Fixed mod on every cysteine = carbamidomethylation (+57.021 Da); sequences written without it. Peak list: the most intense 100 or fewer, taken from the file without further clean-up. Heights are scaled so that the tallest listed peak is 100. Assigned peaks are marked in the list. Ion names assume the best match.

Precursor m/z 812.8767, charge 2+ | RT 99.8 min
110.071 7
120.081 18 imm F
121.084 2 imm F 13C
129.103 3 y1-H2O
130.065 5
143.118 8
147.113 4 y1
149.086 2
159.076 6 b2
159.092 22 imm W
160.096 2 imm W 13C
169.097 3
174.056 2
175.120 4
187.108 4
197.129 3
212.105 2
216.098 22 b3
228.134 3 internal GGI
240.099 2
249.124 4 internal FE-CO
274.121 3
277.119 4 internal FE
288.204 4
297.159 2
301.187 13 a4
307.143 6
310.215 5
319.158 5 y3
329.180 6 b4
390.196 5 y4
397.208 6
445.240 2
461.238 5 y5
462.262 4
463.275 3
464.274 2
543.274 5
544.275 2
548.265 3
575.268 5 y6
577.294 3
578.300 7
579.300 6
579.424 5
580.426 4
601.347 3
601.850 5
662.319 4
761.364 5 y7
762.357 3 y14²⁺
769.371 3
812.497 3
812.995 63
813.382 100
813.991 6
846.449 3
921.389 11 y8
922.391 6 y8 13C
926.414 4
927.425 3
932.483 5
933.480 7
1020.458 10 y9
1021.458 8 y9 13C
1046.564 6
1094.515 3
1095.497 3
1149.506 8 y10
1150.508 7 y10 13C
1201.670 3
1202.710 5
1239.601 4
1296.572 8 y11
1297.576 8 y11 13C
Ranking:
1. TGGIFEVCWNAAGDK: firm
Calculated mass: 1623.7351 Da | Intensity explained: 37% | Bond coverage: 13 of 14 | Protein: F-box-like/WD repeat-containing protein TBL1XR1 (Tbl1xr1, Q8BHJ5) | Protein positions: 483-497 | Protein's organism: Mus musculus | Termini: one end was not made by the enzyme

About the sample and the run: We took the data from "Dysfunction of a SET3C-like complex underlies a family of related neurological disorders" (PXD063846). The sample was sourced from Mus musculus. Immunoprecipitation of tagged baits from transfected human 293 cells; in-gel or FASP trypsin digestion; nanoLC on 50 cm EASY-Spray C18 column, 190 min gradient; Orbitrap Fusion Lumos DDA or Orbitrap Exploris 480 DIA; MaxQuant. Sample conditions: strain: Flp-In T-REx 293; material: cells; genotype: TBLR1 knockout; treatment: bait: wild-type TBLR1-mCherry. Digestion was done with trypsin. Method used for fragmentation: HCD.